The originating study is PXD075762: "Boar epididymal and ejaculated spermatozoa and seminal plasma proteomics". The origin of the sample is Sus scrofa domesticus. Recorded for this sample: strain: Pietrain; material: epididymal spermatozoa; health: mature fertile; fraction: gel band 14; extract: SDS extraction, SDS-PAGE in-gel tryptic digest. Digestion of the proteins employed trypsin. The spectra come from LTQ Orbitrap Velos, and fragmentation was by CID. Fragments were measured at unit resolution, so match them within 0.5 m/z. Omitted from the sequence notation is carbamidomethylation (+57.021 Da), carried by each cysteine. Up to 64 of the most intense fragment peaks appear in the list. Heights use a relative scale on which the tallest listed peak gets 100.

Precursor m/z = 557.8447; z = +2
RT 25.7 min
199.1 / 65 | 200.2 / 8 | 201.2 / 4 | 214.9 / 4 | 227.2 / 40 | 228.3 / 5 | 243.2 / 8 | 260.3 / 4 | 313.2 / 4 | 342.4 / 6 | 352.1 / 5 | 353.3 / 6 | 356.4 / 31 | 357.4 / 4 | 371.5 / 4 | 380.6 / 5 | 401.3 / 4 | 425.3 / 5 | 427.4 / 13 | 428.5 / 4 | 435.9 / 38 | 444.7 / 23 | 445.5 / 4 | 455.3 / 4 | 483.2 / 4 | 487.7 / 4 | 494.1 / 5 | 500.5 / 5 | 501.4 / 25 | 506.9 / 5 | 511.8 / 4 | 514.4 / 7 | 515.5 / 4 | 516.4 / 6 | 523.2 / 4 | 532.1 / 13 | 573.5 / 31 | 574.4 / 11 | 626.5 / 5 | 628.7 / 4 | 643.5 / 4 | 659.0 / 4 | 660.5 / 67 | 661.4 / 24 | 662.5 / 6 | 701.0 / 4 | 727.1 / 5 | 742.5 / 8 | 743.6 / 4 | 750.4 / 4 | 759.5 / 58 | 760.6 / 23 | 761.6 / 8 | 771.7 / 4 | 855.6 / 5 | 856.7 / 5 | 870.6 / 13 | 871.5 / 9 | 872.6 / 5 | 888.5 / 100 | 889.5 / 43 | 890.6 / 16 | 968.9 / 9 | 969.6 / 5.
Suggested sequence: IIEVSGQKIK
How sure: 99%
Modified residues: none; Precursor error: -0.8 ppm; Share of listed intensity explained: 72%; Backbone bonds with an ion: 7 of 9; Order not shown by the fragments: Q7-K8, I9-K10
Annotation:
260.3  y2 +IK
516.4  y4 +QK
573.5  y5 +G
660.5  y6 +S
759.5  y7 +V
888.5  y8 +E
444.7  y8++
501.4  y9++ +I
227.2  b2 +II
356.4  b3 +E
455.3  b4 +V
855.6  b8
243.2  y2-NH3
643.5  y6-NH3
742.5  y7-NH3
870.6  y8-H2O
199.1  a2
427.4  a4
514.4  a5
357.4  b3 M+1
574.4  y5 M+1
661.4  y6 M+1
743.6  y7-NH3 M+1
760.6  y7 M+1
889.5  y8 M+1